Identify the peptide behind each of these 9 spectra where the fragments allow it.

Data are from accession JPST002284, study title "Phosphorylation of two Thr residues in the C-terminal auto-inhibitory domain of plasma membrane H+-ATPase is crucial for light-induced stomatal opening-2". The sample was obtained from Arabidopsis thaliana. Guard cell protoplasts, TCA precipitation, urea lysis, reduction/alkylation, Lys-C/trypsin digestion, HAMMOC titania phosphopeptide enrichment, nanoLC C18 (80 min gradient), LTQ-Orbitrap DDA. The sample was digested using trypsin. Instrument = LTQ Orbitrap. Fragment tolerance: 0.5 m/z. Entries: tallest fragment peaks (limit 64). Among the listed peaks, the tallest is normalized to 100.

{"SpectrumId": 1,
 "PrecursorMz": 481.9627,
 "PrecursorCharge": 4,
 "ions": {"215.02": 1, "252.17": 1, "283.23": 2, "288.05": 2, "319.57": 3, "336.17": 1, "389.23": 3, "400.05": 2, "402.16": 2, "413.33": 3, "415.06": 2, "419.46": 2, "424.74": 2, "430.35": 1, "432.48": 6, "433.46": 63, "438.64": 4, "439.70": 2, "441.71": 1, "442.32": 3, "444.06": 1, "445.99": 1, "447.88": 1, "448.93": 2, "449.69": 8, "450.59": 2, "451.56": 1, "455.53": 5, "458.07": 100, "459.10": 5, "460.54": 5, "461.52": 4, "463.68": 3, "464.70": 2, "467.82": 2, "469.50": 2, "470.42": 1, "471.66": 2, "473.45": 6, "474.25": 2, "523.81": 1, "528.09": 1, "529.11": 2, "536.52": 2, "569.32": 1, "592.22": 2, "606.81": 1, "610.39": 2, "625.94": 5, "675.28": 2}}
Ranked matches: unknown
Precursor neutral mass: 1923.822 Da

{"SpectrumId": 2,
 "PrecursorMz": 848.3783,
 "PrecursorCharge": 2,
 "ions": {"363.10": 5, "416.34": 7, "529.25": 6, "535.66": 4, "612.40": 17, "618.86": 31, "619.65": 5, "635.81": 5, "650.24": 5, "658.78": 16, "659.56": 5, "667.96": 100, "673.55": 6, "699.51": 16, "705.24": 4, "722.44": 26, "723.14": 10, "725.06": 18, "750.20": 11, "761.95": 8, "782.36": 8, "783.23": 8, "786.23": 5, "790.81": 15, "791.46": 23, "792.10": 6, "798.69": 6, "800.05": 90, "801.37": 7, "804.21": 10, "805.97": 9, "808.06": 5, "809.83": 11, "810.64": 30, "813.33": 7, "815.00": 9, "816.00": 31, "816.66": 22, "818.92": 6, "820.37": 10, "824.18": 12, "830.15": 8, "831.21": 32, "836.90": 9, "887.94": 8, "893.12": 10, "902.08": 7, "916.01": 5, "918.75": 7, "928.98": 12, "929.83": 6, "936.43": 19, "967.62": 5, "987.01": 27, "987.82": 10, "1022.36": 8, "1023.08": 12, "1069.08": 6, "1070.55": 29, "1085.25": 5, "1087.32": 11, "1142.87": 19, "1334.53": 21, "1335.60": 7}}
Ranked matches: not identified
Precursor neutral mass: 1694.742 Da

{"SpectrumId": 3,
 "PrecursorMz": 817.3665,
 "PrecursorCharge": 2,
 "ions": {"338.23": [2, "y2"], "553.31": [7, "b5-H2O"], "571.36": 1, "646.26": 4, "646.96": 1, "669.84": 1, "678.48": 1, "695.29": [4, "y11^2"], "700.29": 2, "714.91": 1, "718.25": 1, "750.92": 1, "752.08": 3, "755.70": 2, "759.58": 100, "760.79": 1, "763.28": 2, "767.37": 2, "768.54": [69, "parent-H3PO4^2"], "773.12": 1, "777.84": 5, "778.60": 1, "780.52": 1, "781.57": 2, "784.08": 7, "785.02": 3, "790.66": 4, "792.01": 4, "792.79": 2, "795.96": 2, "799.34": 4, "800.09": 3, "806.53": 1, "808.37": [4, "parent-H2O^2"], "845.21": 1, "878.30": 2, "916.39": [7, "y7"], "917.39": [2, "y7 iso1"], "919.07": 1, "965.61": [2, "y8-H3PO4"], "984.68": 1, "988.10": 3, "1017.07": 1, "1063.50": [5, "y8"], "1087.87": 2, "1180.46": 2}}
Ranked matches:
#1 EDVNIFPEKGS(ph)YR (prob. 75%)
Precursor neutral mass: 1632.718 Da

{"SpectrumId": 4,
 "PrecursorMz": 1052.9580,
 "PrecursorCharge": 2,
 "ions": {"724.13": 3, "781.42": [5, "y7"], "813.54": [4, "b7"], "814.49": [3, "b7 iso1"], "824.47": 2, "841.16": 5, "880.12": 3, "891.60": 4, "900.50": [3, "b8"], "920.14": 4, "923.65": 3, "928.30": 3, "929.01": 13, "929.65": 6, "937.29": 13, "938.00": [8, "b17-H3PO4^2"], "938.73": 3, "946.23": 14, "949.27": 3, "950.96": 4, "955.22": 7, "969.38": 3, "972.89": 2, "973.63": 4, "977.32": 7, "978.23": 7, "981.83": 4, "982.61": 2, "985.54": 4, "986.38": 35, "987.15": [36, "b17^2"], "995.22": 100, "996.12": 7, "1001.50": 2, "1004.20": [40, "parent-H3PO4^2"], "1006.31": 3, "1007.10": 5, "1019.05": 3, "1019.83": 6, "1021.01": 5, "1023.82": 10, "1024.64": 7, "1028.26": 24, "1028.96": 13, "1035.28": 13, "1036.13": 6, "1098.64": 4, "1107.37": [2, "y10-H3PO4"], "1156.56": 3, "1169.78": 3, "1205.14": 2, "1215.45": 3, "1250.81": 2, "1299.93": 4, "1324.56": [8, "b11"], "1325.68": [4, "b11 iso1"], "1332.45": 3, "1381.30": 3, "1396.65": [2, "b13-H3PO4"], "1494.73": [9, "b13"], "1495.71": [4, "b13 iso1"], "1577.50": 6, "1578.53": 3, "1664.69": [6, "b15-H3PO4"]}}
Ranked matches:
#1 HQPLHSLSS(ph)QEGLTS(ph)PIN (prob. 85%)
#2 HQPLHSLSS(ph)QEGLT(ph)SPIN (prob. 5%)
#3 HQPLHSLS(ph)SQEGLTS(ph)PIN (prob. 5%)
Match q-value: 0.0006; Precursor neutral mass: 2103.901 Da

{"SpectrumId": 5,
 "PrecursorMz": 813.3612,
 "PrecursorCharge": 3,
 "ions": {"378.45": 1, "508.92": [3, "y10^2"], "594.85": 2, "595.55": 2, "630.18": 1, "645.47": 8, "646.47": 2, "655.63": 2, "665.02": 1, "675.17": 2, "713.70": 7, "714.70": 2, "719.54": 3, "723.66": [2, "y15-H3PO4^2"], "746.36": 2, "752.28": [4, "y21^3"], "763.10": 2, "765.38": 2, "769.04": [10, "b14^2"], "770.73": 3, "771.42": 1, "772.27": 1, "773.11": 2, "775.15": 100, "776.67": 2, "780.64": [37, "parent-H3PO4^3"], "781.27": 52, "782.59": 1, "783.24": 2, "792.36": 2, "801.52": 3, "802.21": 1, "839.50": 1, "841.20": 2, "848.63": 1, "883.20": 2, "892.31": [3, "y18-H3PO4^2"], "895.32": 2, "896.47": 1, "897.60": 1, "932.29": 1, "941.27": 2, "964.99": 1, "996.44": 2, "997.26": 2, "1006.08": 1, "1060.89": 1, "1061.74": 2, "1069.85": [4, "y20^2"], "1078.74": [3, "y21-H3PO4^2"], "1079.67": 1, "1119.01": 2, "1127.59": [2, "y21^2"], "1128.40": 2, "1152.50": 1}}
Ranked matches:
#1 AIDEESLHTS(ph)SGDNEKPAVSSGK (prob. 45%)
#2 AIDEESLHTSS(ph)GDNEKPAVSSGK (prob. 40%)
#3 AIDEESLHT(ph)SSGDNEKPAVSSGK (prob. 10%)
Precursor neutral mass: 2437.062 Da

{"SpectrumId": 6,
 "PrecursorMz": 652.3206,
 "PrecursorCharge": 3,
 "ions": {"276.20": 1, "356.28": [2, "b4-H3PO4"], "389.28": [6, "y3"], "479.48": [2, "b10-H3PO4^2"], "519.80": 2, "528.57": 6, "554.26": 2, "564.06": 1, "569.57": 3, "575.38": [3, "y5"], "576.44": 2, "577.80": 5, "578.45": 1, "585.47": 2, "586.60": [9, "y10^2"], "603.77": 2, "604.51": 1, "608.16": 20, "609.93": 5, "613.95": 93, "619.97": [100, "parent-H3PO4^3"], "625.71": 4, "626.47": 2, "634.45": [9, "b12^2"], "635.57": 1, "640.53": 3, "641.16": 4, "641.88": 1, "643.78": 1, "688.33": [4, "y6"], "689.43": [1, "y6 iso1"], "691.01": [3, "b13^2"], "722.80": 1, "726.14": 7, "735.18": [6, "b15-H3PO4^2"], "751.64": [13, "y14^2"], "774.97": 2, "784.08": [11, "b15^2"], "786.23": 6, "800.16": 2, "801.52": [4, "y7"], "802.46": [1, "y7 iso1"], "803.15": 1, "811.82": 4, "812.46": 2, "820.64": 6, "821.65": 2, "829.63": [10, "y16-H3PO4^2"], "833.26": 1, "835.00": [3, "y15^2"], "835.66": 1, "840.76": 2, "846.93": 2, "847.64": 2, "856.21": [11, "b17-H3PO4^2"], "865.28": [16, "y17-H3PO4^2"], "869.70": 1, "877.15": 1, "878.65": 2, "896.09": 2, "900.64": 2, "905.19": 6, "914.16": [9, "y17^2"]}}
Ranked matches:
#1 KASS(ph)GSADRDVILADLEK (prob. 75%)
#2 KAS(ph)SGSADRDVILADLEK (prob. 15%)
Organism: Arabidopsis thaliana; Precursor neutral mass: 1953.940 Da

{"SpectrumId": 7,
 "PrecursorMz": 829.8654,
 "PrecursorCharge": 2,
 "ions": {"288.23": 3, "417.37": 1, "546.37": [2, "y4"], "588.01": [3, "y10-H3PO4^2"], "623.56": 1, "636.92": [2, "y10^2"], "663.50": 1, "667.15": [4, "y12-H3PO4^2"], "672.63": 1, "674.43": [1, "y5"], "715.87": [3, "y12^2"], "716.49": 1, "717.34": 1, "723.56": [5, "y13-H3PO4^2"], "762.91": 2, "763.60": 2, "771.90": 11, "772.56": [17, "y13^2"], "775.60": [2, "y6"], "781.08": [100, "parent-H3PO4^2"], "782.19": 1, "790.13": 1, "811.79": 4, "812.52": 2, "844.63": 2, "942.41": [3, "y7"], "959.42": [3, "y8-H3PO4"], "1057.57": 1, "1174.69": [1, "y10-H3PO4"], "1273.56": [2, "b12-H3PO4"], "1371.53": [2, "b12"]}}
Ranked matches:
#1 DLSASQDS(ph)TKEELR (prob. 90%)
#2 DLSASQDST(ph)KEELR (prob. 10%)
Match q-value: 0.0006; Precursor neutral mass: 1657.716 Da

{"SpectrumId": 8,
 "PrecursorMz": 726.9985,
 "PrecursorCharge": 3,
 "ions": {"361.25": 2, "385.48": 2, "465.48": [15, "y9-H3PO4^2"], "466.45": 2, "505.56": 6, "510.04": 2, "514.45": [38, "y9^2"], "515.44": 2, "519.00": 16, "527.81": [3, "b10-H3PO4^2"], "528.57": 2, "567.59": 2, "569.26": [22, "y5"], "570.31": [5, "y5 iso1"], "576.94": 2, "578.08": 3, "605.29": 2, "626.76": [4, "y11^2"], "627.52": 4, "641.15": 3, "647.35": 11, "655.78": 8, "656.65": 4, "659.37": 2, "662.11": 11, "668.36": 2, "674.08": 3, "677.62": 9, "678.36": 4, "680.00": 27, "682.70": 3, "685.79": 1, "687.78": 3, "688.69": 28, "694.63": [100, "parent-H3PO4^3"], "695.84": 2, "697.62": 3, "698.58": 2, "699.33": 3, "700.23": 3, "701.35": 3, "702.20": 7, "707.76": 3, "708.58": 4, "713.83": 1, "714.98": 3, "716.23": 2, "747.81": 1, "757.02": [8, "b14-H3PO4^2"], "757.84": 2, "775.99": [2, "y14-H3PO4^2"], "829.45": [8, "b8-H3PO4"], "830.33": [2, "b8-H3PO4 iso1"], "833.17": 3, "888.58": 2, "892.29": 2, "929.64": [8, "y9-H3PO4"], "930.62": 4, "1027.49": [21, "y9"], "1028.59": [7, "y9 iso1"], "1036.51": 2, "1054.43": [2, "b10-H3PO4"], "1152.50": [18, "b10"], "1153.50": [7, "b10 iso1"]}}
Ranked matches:
#1 (ac)-ASSDKQTS(ph)PKPPPS(ph)PSPLR (prob. 80%)
#2 (ac)-ASSDKQT(ph)SPKPPPS(ph)PSPLR (prob. 10%)
Organism: Arabidopsis thaliana; Precursor neutral mass: 2177.974 Da

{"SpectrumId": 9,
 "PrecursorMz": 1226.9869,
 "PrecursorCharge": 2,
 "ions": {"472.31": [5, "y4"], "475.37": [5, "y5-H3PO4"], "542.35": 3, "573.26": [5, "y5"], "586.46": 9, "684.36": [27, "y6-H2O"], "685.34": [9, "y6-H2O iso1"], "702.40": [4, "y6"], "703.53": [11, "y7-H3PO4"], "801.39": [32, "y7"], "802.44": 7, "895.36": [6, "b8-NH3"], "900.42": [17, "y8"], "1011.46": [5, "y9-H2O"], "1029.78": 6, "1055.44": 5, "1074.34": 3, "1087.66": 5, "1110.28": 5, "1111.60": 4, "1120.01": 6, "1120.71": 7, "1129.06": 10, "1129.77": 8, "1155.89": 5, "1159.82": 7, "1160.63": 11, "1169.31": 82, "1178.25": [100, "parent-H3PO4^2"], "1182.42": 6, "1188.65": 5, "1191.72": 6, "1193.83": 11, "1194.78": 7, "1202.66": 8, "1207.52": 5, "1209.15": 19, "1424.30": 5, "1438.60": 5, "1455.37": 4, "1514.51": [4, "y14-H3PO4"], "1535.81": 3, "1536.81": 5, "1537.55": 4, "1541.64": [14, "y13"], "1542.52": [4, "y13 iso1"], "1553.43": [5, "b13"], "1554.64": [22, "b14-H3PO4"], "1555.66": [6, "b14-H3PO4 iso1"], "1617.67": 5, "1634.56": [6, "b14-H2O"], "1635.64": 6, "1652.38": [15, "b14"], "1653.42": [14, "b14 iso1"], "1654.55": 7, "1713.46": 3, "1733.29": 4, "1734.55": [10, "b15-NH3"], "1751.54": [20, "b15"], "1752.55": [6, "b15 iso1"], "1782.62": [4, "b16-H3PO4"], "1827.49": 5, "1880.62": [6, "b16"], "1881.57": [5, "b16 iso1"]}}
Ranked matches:
#1 VFTYDNTAS(ph)ETDEVVETS(ph)TGK (prob. 40%)
#2 VFTYDNTAS(ph)ETDEVVETST(ph)GK (prob. 20%)
#3 VFTYDNTASET(ph)DEVVETS(ph)TGK (prob. 15%)
#4 VFTYDNTASET(ph)DEVVETST(ph)GK (prob. 10%)
Organism: Arabidopsis thaliana; Precursor neutral mass: 2451.959 Da